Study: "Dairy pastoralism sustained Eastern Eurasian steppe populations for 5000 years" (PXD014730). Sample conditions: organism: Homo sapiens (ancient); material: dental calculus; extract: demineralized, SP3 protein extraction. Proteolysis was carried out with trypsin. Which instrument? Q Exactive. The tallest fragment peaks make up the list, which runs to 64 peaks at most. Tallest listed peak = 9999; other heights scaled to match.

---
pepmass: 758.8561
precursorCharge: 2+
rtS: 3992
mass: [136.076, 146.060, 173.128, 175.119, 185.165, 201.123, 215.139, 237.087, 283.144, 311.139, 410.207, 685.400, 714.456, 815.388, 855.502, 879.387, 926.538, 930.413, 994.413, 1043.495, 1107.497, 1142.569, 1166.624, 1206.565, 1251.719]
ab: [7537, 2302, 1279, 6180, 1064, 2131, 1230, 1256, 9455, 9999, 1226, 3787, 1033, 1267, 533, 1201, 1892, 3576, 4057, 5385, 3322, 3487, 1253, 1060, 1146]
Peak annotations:
175.119	y1
879.387	y7
994.413	y8
1107.497	y9
1206.565	y10
311.139	b2
410.207	b3
815.388	y7-CH4SO
930.413	y8-CH4SO
1043.495	y9-CH4SO
1142.569	y10-CH4SO
283.144	a2
136.076	imm Y
Rank 1: YFVLDEADEM(ox)LR
P(correct): 90%
Modified residues: oxidation on M10
Chemical formula: C67H101N15O23S
Calculated monoisotopic mass: 1515.6915 Da
Precursor error: +4.0 ppm
Share of listed intensity explained: 75%
Backbone bonds with an ion: 5 of 11